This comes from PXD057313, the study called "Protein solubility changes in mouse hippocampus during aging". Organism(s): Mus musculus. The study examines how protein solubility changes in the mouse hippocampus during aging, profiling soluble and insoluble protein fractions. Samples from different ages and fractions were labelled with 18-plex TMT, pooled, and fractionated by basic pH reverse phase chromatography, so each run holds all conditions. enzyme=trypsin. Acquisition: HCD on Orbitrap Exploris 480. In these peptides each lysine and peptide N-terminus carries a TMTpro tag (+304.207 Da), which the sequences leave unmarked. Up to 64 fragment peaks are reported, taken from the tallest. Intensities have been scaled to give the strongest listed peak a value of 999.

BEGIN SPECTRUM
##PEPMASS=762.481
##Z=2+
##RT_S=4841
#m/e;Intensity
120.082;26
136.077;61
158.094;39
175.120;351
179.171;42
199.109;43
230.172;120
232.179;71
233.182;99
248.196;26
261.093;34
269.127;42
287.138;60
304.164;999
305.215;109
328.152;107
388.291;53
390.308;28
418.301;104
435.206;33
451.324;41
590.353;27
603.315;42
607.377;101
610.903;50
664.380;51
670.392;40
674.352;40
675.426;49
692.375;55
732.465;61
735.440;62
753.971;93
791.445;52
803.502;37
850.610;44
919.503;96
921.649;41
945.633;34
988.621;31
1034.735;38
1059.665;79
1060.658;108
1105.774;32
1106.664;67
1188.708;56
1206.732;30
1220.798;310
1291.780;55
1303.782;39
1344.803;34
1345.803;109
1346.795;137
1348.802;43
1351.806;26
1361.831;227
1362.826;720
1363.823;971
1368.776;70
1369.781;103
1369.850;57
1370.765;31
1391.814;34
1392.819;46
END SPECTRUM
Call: IKALADER
Est. probability: 0.99
Competing matches: none
Modifications: only the fixed ones
Calculated mass: 1522.9328 Da
Explained intensity: 36%
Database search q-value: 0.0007
Residues the ladder does not order: none
Fragment matches: {"304.164": "y2", "175.120": "y1", "1220.798": "b6", "305.215": "tag ion", "418.301": "b1", "753.971": "parent-NH3++", "1106.664": "y7", "287.138": "y2-NH3", "610.903": "b6++", "675.426": "b7++", "850.610": "b2", "603.315": "y5", "921.649": "b3", "674.352": "y6", "158.094": "y1-NH3", "1034.735": "b4", "1105.774": "b5", "390.308": "a1"}